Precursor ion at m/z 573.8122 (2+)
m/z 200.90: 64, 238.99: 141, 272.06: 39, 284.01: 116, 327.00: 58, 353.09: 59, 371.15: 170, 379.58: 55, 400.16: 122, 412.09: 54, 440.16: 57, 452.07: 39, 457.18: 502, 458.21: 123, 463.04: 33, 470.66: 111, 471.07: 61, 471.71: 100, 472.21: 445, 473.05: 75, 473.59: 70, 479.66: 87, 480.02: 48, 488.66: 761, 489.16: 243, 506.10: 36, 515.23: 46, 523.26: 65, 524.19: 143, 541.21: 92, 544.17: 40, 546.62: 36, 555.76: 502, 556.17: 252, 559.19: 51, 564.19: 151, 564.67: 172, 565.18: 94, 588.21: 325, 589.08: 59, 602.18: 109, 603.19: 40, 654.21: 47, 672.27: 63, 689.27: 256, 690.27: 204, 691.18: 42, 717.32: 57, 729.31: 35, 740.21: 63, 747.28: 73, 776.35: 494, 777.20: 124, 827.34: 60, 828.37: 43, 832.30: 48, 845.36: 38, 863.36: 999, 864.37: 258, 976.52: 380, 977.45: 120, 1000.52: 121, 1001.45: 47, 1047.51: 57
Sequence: VAISSTMGPGVK
Confidence: confident
Modified residues: none; Mass error: -1.4 ppm; Order taken from the database: P9-V11
Fragment matches: 284.01 = b3, 353.09 = b4-H2O, 371.15 = b4, 400.16 = y4, 457.18 = y5, 458.21 = b5, 479.66 = y10-H2O 2+, 488.66 = y10 2+, 524.19 = y11 2+, 541.21 = b6-H2O, 559.19 = b6, 564.67 = precursor-H2O 2+, 588.21 = y6, 589.08 = y6 13C, 689.27 = y7, 729.31 = b8-H2O, 747.28 = b8, 776.35 = y8, 777.20 = y8 13C, 845.36 = y9-H2O, 863.36 = y9, 864.37 = y9 13C, 976.52 = y10, 977.45 = y10 13C, 1000.52 = b11, 1001.45 = b11 13C, 1047.51 = y11

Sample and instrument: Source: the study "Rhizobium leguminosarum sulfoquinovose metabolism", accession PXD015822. Source organism: Rhizobium cf. leguminosarum. Sample conditions: material: whole cell lysate; treatment: sulfoquinovose. Peptides were produced with trypsin as the protease. Fragmentation was carried out by CID, with LTQ Orbitrap Elite as the instrument. Low-resolution MS/MS; allow 0.5 m/z on fragment masses.